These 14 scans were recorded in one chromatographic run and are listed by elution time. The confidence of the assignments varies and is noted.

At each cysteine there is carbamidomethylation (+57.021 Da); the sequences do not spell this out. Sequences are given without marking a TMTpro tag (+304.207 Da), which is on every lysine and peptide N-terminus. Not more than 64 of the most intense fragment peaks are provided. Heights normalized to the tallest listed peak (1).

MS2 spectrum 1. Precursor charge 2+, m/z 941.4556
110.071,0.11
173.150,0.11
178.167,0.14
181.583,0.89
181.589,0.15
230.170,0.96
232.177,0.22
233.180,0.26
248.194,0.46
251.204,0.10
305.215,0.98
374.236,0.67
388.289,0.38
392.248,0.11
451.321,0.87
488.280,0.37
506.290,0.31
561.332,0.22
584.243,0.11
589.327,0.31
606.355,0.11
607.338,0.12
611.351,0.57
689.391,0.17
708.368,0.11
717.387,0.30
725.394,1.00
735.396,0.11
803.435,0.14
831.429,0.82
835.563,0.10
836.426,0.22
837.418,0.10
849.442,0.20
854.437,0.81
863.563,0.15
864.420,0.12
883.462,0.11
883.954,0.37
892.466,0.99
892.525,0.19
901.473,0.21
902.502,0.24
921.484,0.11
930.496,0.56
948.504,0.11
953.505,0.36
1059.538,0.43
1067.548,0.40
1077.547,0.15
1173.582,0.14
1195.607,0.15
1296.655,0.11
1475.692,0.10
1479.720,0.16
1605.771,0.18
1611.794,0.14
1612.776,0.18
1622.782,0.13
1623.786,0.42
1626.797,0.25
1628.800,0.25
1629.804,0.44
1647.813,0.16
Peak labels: 451.321 is y1, 611.351 is y2, 725.394 is y3, 854.437 is y4, 953.505 is y5, 1067.548 is y6, 1195.607 is y7, 392.248 is b1, 506.290 is b2, 708.368 is y3-NH3, 836.426 is y4-H2O, 837.418 is y4-NH3, 488.280 is b2-H2O, 589.327 is b3-H3PO4, 717.387 is b4-H3PO4, 831.429 is b5-H3PO4, 930.496 is b6-H3PO4, 1059.538 is b7-H3PO4, 1173.582 is b8-H3PO4, 892.466 is parent-H3PO4++, 305.215 is intact tag
Potential peptides:
- SNT(+79.97)QNVENCK [fair, 75%]
- S(+79.97)NTQNVENCK [speculative, 25%]
Same sequence; the site is what is uncertain.
From protein: Calpain (PF3D7_1362400, A0A5K1K8Q4)
Protein's organism: Plasmodium falciparum

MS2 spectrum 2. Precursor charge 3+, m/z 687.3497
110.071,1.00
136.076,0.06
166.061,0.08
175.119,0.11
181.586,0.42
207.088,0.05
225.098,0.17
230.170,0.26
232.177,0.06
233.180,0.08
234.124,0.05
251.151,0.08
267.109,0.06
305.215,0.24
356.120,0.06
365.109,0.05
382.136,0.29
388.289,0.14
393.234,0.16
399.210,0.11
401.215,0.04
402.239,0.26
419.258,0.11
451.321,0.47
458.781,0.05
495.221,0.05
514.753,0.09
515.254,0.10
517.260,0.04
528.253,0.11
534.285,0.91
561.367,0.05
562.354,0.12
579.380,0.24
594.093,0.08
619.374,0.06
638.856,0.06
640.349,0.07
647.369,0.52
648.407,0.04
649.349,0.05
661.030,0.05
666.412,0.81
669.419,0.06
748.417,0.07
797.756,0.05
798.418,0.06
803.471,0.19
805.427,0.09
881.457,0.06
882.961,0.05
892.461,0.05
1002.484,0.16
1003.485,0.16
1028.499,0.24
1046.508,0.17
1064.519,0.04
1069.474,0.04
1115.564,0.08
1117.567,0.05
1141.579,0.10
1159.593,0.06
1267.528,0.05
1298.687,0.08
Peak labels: 451.321 is y1, 579.380 is y2, 666.412 is y3, 803.471 is y4, 402.239 is y4++, 458.781 is y5++, 419.258 is b1, 534.285 is b2, 647.369 is b3, 748.417 is b4, 561.367 is y2-H2O, 562.354 is y2-NH3, 648.407 is y3-H2O, 393.234 is y4-H2O++, 517.260 is b2-NH3, 1046.508 is b7-H3PO4, 1159.593 is b8-H3PO4, 619.374 is a3, 207.088 is int(HS-H2O), 225.098 is int(HS), 251.151 is int(IH), 382.136 is int(ITS(+79.97)), 110.071 is imm. H, 305.215 is intact tag
Potential peptides:
- NDITS(+79.97)NDIHSQK [good, 95%]
PTMs: phosphorylation on S5
Mass error: +2.0 ppm
Share of listed intensity explained: 63%
Bonds covered: 9 of 11
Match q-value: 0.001
From protein: MCL1 domain-containing protein, putative (PF3D7_1305000, Q8IER6)
Protein's organism: Plasmodium falciparum

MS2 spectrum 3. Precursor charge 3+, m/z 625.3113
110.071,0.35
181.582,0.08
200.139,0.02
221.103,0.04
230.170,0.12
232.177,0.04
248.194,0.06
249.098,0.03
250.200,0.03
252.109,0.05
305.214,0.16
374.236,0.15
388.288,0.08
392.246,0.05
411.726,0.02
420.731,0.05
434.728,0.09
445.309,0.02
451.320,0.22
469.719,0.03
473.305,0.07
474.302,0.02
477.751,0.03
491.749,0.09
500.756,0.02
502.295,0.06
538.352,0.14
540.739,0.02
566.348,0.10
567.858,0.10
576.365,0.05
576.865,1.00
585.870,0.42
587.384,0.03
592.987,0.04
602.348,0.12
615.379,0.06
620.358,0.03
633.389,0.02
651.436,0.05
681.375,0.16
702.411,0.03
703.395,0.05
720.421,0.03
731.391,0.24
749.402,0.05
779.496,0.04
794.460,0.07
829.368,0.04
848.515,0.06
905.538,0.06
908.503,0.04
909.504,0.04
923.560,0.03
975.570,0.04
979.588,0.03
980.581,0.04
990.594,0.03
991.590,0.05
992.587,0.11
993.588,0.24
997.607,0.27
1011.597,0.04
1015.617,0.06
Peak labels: 451.320 is y1, 566.348 is y2, 681.375 is y3, 794.460 is y4, 908.503 is y5, 829.368 is b4, 540.739 is b6++, 473.305 is b2-H3PO4, 602.348 is b3-H3PO4, 731.391 is b4-H3PO4, 434.728 is b5-H3PO4++, 491.749 is b6-H3PO4++, 110.071 is imm. H, 305.214 is intact tag
Potential peptides:
- S(+79.97)VEEHNIDDK [firm, 99%]
PTMs: phosphorylation on S1
Mass error: +0.3 ppm
Share of listed intensity explained: 30%
Bonds covered: 6 of 9
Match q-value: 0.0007
From protein: RNA-binding protein musashi, putative (PF3D7_0916700, Q8I2Y5)
Protein's organism: Plasmodium falciparum

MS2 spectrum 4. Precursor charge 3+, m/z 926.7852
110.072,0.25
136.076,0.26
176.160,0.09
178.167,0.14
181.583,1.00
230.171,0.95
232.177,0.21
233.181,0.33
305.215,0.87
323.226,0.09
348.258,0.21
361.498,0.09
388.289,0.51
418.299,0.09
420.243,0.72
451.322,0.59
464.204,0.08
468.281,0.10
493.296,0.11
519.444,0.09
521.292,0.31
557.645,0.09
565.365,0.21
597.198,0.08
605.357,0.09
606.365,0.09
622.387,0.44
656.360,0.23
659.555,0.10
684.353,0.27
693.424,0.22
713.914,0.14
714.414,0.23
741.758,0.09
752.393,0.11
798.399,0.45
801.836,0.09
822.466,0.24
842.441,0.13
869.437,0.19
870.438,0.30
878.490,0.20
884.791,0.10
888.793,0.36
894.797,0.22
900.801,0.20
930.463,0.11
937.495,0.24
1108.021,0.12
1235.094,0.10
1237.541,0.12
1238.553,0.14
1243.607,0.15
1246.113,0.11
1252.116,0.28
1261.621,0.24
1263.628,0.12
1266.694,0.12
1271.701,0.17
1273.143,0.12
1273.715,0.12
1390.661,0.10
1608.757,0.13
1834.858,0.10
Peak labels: 451.322 is y1, 565.365 is y2, 622.387 is y3, 693.424 is y4, 822.466 is y5, 937.495 is y6, 713.914 is y8++, 420.243 is b1, 521.292 is b2, 684.353 is b3, 798.399 is b4, 869.437 is b5, 605.357 is y3-NH3, 493.296 is a2, 656.360 is a3, 136.076 is imm. Y, 305.215 is intact tag, 714.414 is y8++ isotope
Potential peptides:
- DTYNAS(+79.97)SNDGKDEAGNK [tentative, 55%]
- DTYNASS(+79.97)NDGKDEAGNK [tentative, 45%]
Same sequence; the site is what is uncertain.
From protein: ATP-dependent RNA helicase DDX60, putative (PF3D7_0903400, Q8I3B4)
Protein's organism: Plasmodium falciparum

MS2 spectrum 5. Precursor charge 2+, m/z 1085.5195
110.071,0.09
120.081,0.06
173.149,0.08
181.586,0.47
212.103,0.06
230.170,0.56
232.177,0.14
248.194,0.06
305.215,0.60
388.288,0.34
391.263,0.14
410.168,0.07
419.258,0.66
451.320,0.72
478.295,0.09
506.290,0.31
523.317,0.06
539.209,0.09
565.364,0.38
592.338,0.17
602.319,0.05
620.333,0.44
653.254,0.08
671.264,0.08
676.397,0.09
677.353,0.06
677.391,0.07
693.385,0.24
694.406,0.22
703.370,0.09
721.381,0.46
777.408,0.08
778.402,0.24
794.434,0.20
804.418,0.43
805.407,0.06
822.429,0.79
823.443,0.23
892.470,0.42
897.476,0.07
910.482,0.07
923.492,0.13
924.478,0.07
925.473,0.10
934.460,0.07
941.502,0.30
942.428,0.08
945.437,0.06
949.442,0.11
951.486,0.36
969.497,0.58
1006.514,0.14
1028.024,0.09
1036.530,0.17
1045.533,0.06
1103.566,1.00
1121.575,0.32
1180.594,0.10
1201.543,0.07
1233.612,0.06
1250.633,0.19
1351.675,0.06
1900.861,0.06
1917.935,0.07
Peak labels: 451.320 is y1, 565.364 is y2, 694.406 is y3, 823.443 is y4, 1201.543 is y7, 419.258 is b1, 506.290 is b2, 620.333 is b3, 721.381 is b4, 822.429 is b5, 969.497 is b6, 1180.594 is b8, 676.397 is y3-H2O, 892.470 is y5-H3PO4, 1006.514 is y6-H3PO4, 1103.566 is y7-H3PO4, 1250.633 is y8-H3PO4, 1351.675 is y9-H3PO4, 602.319 is b3-H2O, 703.370 is b4-H2O, 804.418 is b5-H2O, 805.407 is b5-NH3, 951.486 is b6-H2O, 391.263 is a1, 478.295 is a2, 592.338 is a3, 693.385 is a4, 794.434 is a5, 941.502 is a6, 1036.530 is parent-H3PO4++, 212.103 is int(PN), 120.081 is imm. F, 305.215 is intact tag
Potential peptides:
- NSNTTFPNS(+79.97)EENK [firm, 99%]
PTMs: phosphorylation on S9
Mass error: +0.4 ppm
Share of listed intensity explained: 71%
Bonds covered: 11 of 12
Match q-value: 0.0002
From protein: K Homology domain-containing protein (PF3D7_1359600, A0A5K1K8U0)
Protein's organism: Plasmodium falciparum

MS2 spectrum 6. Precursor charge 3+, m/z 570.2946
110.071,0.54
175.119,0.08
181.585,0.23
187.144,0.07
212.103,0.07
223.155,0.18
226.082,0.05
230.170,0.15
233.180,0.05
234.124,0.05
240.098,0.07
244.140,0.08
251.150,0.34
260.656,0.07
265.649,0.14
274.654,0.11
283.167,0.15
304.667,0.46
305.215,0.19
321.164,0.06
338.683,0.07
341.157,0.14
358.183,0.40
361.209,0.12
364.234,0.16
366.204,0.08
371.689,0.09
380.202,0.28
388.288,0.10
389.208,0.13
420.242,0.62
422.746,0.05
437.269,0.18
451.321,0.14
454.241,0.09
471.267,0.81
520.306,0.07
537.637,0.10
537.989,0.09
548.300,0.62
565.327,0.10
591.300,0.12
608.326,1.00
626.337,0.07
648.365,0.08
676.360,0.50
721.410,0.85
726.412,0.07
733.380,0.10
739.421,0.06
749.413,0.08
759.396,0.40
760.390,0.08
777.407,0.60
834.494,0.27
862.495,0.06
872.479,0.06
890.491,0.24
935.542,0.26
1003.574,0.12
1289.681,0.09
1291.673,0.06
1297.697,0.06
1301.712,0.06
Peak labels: 175.119 is y1, 420.242 is b1, 548.300 is b2, 676.360 is b3, 777.407 is b4, 890.491 is b5, 1003.574 is b6, 244.140 is y2-H3PO4, 358.183 is y3-H3PO4, 471.267 is y4-H3PO4, 608.326 is y5-H3PO4, 304.667 is y5-H3PO4++, 721.410 is y6-H3PO4, 361.209 is y6-H3PO4++, 834.494 is y7-H3PO4, 935.542 is y8-H3PO4, 759.396 is b4-H2O, 872.479 is b5-H2O, 520.306 is a2, 648.365 is a3, 749.413 is a4, 862.495 is a5, 537.637 is parent-H3PO4+++, 223.155 is int(LH-CO), 251.150 is int(LH), 364.234 is int(ILH), 110.071 is imm. H, 305.215 is intact tag
Potential peptides:
- DQQTILHLNS(+79.97)R [firm, 99%]
PTMs: phosphorylation on S10
Mass error: -0.6 ppm
Share of listed intensity explained: 72%
Bonds covered: 7 of 10
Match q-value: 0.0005

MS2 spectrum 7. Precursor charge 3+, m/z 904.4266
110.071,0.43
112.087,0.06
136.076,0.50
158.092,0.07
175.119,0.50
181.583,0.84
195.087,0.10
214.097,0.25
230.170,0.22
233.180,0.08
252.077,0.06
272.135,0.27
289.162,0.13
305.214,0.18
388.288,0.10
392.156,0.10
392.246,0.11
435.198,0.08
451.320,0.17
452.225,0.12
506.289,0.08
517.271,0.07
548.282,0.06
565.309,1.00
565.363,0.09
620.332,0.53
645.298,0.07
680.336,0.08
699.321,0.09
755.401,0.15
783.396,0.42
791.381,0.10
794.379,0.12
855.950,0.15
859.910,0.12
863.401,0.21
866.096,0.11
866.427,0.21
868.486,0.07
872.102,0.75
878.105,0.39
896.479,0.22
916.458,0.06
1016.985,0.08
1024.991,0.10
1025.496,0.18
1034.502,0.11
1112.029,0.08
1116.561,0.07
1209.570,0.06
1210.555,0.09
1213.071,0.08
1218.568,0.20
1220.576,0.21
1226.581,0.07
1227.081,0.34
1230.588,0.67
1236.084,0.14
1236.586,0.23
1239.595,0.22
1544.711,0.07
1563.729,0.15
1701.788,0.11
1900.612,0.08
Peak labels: 175.119 is y1, 289.162 is y2, 452.225 is y3, 565.309 is y4, 680.336 is y5, 794.379 is y6, 392.246 is b1, 506.289 is b2, 620.332 is b3, 783.396 is b4, 896.479 is b5, 517.271 is b6++, 158.092 is y1-NH3, 272.135 is y2-NH3, 435.198 is y3-NH3, 548.282 is y4-NH3, 863.401 is y7-H3PO4, 1024.991 is b15-H3PO4++, 755.401 is a4, 868.486 is a5, 392.156 is int(NNY), 110.071 is imm. H, 112.087 is imm. R-NH3, 136.076 is imm. Y, 305.214 is intact tag, 1025.496 is b15-H3PO4++ isotope
Potential peptides:
- SNNYIHGNNYIRS(+79.97)NDLYNR [firm, 99%]
PTMs: phosphorylation on S13
Mass error: +0.2 ppm
Share of listed intensity explained: 45%
Bonds covered: 12 of 18
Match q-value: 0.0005
From protein: Protein transport protein SEC16, putative (PF3D7_1119900, Q8IIG8)
Protein's organism: Plasmodium falciparum

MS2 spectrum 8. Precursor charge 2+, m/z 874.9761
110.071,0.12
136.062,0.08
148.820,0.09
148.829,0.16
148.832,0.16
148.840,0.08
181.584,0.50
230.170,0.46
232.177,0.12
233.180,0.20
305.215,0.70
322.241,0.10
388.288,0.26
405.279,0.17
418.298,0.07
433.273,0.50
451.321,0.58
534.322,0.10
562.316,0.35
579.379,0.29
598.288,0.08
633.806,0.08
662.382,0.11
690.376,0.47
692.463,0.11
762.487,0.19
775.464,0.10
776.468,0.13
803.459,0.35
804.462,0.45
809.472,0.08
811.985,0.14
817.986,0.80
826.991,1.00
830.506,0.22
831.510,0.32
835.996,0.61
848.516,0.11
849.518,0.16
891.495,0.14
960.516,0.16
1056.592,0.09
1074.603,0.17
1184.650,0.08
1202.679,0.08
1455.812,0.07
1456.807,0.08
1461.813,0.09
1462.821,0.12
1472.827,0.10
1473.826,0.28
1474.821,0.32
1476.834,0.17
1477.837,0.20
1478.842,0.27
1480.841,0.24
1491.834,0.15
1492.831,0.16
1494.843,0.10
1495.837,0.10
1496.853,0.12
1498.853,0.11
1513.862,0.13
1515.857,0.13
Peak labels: 451.321 is y1, 579.379 is y2, 692.463 is y3, 433.273 is b1, 562.316 is b2, 690.376 is b3, 803.459 is b4, 848.516 is y5-H3PO4, 405.279 is a1, 534.322 is a2, 662.382 is a3, 775.464 is a4, 305.215 is intact tag
Potential peptides:
- QEQLSS(+79.97)IQK [fair, 65%]
- QEQLS(+79.97)SIQK [speculative, 35%]
Same sequence; the site is what is uncertain.
From protein: At4g15545-like C-terminal domain-containing protein (PF3D7_0914400, Q8I308)
Protein's organism: Plasmodium falciparum

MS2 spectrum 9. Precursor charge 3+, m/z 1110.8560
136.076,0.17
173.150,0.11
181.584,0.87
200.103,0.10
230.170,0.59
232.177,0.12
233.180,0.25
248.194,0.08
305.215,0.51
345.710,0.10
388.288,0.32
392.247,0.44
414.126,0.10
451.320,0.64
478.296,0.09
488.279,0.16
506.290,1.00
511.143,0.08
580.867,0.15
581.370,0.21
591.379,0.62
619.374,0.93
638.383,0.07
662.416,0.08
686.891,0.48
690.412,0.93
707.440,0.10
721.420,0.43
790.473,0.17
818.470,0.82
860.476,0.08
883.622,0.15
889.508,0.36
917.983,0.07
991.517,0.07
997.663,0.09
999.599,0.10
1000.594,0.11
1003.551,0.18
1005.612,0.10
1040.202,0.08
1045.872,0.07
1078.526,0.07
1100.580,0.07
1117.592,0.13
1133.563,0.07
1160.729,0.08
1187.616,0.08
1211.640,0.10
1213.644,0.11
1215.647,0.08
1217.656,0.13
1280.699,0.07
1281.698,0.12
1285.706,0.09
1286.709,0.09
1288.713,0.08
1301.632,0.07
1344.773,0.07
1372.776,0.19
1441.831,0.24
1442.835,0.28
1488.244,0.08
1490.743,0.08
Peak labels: 451.320 is y1, 883.622 is y2, 997.663 is y3, 1160.729 is y4, 580.867 is y4++, 638.383 is y5++, 392.247 is b1, 506.290 is b2, 619.374 is b3, 690.412 is b4, 818.470 is b5, 889.508 is b6, 1003.551 is b7, 1117.592 is b8, 1344.773 is y6-H3PO4, 1441.831 is y7-H3PO4, 721.420 is y7-H3PO4++, 488.279 is b2-H2O, 1301.632 is b10-H3PO4, 478.296 is a2, 591.379 is a3, 662.416 is a4, 790.473 is a5, 200.103 is int(AQ), 136.076 is imm. Y, 305.215 is intact tag, 581.370 is y4++ isotope, 1442.835 is y7-H3PO4 isotope
Potential peptides:
- SNIAQANNS(+79.97)DDNYPS(+79.97)DYNKK [good, 90%]
- SNIAQANNSDDNY(+79.97)PS(+79.97)DYNKK [speculative, 5%]
Same sequence; the site is what is uncertain.
PTMs: phosphorylation on S9 and phosphorylation on S15
Mass error: +1.1 ppm
Share of listed intensity explained: 63%
Bonds covered: 13 of 19
From protein: Adenylyl cyclase beta (PF3D7_0802600, C0H4R1)
Protein's organism: Plasmodium falciparum

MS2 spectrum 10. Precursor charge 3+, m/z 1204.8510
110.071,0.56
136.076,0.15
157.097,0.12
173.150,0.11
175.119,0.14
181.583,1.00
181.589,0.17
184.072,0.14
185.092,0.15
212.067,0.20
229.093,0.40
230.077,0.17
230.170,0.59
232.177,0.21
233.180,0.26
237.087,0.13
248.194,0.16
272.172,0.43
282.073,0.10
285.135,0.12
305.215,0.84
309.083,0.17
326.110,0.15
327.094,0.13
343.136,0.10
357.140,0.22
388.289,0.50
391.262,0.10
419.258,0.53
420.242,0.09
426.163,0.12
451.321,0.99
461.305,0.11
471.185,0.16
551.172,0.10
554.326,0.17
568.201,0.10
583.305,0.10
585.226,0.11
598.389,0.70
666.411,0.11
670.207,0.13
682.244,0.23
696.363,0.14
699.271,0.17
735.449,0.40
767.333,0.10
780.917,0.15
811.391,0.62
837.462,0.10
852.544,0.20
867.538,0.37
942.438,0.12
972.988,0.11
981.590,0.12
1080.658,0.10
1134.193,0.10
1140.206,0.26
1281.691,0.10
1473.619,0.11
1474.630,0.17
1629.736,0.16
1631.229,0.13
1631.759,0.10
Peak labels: 451.321 is y1, 598.389 is y2, 735.449 is y3, 419.258 is b1, 696.363 is b3, 811.391 is b4, 942.438 is b5, 1473.619 is b10, 391.262 is a1, 554.326 is a2, 110.071 is imm. H, 136.076 is imm. Y, 305.215 is intact tag, 1474.630 is b10 isotope
Potential peptides:
- NYNDMSTNNDGT(+79.97)PRS(+79.97)AASEECVHFK [speculative, 20%]
- NYNDMSTNNDGT(+79.97)PRSAAS(+79.97)EECVHFK [speculative, 20%]
- NYNDMS(+79.97)TNNDGT(+79.97)PRSAASEECVHFK [speculative, 10%]
- NYNDMSTNNDGTPRS(+79.97)AAS(+79.97)EECVHFK [speculative, 10%]
Same sequence; the site is what is uncertain.

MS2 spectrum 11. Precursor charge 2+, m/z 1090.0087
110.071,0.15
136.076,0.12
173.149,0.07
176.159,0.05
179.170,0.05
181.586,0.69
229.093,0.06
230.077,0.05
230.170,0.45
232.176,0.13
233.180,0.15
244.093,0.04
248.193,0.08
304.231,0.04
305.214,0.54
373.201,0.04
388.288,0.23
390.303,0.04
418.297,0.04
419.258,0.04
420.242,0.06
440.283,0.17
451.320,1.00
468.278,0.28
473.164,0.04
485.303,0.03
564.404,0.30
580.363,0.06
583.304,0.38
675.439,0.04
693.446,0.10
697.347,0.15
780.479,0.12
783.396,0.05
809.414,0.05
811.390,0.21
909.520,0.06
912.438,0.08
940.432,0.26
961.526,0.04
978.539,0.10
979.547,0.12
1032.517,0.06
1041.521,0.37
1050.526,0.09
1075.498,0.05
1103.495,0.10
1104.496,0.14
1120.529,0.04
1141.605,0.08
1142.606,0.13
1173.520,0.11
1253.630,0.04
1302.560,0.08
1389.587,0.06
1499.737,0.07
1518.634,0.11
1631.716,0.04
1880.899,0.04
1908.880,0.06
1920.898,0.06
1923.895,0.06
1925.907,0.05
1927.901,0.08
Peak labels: 451.320 is y1, 564.404 is y2, 693.446 is y3, 780.479 is y4, 909.520 is y5, 468.278 is b1, 583.304 is b2, 697.347 is b3, 811.390 is b4, 940.432 is b5, 1103.495 is b6, 675.439 is y3-H2O, 978.539 is y6-H3PO4, 1141.605 is y7-H3PO4, 440.283 is a1, 783.396 is a4, 912.438 is a5, 1075.498 is a6, 229.093 is int(NN), 230.077 is int(DN), 244.093 is int(NE), 473.164 is int(DNNE), 136.076 is imm. Y, 305.214 is intact tag, 979.547 is y6-H3PO4 isotope
Potential peptides:
- YDNNEYS(+79.97)ESEIK [firm, 99%]
PTMs: phosphorylation on S7
Mass error: +0.6 ppm
Share of listed intensity explained: 52%
Bonds covered: 11 of 11
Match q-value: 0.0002
From protein: Protein DOP1 homolog PFC0245c (PFC0245c, O97239)
Protein's organism: Plasmodium falciparum

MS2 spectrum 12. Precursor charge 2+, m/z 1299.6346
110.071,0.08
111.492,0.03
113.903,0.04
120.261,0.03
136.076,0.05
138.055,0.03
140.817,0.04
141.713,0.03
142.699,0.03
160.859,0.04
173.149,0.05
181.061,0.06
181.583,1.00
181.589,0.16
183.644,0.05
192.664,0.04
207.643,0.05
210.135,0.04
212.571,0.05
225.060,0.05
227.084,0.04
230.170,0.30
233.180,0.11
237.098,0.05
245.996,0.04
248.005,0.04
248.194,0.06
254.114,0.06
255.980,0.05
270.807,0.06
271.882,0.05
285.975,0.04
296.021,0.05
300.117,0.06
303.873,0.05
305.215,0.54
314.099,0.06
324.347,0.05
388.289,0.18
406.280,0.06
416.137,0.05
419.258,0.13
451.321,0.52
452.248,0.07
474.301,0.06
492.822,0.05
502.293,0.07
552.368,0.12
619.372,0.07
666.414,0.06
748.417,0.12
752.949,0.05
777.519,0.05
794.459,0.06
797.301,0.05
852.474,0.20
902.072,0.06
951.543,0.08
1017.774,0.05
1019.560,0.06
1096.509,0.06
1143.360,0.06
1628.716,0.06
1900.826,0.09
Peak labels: 451.321 is y1, 552.368 is y2, 666.414 is y3, 852.474 is y5, 951.543 is y6, 452.248 is b1, 502.293 is b2-CH4SO, 305.215 is intact tag
Potential peptides:
- M(+15.99)NTTS(+79.97)EENNILVGENTK [tentative, 45%]
- M(+15.99)NTT(+79.97)SEENNILVGENTK [speculative, 25%]
- M(+15.99)NT(+79.97)TSEENNILVGENTK [speculative, 20%]
Same sequence; the site is what is uncertain.
From protein: Uncharacterized protein (PF3D7_1025900, A0A143ZYA5)
Protein's organism: Plasmodium falciparum

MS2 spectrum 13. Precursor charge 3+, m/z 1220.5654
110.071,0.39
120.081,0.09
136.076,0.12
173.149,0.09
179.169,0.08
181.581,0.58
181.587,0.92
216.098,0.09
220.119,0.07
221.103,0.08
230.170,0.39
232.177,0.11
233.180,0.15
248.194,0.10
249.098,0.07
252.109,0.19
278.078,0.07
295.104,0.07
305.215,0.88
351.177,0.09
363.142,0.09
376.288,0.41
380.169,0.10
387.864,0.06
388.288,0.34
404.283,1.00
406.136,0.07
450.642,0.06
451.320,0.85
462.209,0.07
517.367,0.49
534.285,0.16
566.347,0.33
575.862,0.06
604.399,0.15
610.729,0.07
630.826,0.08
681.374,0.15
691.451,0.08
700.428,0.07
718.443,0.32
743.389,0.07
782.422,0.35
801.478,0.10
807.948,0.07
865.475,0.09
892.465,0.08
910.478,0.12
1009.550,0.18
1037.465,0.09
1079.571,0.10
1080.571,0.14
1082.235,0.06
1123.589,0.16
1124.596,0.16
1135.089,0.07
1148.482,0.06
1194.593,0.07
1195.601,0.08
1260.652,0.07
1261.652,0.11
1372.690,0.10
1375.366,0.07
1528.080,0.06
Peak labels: 451.320 is y1, 566.347 is y2, 681.374 is y3, 782.422 is y4, 910.478 is y5, 1009.550 is y6, 1123.589 is y7, 1260.652 is y8, 630.826 is y8++, 404.283 is b1, 517.367 is b2, 604.399 is b3, 718.443 is b4, 865.475 is b5, 892.465 is y5-H2O, 700.428 is b4-H2O, 801.478 is b5-CH4SO, 376.288 is a1, 216.098 is int(TN), 252.109 is int(HN), 351.177 is int(HNV), 380.169 is int(QHN), 110.071 is imm. H, 120.081 is imm. F, 136.076 is imm. Y, 305.215 is intact tag, 1124.596 is y7 isotope, 1261.652 is y8 isotope
Potential peptides:
- VISNM(+15.99)Y(+79.97)DDFESNQTNIQHNVQTDDK [tentative, 40%]
- VISNM(+15.99)YDDFES(+79.97)NQTNIQHNVQTDDK [tentative, 40%]
- VISNM(+15.99)YDDFESNQT(+79.97)NIQHNVQTDDK [speculative, 20%]
Same sequence; the site is what is uncertain.
From protein: MCL1 domain-containing protein, putative (PF3D7_1305000, Q8IER6)
Protein's organism: Plasmodium falciparum

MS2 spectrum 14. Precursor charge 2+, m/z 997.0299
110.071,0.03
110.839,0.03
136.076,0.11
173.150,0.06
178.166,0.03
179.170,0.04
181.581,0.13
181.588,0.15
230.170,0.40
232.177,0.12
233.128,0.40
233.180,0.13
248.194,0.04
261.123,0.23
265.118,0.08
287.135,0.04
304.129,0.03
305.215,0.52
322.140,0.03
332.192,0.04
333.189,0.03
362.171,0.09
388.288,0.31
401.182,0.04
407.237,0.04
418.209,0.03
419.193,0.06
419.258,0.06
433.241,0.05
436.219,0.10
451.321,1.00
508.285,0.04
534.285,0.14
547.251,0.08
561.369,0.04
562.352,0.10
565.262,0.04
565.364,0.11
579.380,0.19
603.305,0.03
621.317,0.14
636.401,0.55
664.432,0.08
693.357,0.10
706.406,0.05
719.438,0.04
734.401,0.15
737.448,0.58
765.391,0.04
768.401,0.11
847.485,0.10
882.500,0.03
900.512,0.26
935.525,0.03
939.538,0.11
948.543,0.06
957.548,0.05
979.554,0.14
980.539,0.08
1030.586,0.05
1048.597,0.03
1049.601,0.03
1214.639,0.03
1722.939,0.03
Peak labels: 451.321 is y1, 565.364 is y2, 664.432 is y3, 419.258 is b1, 534.285 is b2, 621.317 is b3, 734.401 is b4, 847.485 is b5, 1048.597 is y7-H3PO4, 603.305 is b3-H2O, 706.406 is a4, 305.215 is intact tag, 1049.601 is y7-H3PO4 isotope
Potential peptides:
- NDSIIS(+79.97)SLDVNK [fair, 65%]
- NDSIISS(+79.97)LDVNK [speculative, 30%]
Same sequence; the site is what is uncertain.
From protein: Zinc finger protein, putative (PF3D7_1008100, Q8IJW2)
Protein's organism: Plasmodium falciparum

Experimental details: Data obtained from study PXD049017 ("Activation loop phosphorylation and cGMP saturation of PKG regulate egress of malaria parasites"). Source organism: Plasmodium falciparum 3D7. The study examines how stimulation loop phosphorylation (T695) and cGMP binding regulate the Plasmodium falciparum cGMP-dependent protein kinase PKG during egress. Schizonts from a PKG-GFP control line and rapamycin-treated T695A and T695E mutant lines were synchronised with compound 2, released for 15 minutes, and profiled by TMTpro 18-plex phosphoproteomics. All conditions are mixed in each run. Conditions of this sample: strain: 3D7; material: schizonts; treatment: compound 2 for 2 h then washout for 15 min; extract: phosphopeptides (SMOAC TiO2 and Fe-NTA), high pH reversed-phase fraction; tmt mix: PKG-GFP control, pkg T695A and pkg T695E lines (rapamycin treated), 3 biological x 2 technical replicates; fraction: 4. Proteolysis was carried out with trypsin. Tandem mass spectra were obtained on Orbitrap Eclipse by means of HCD fragmentation.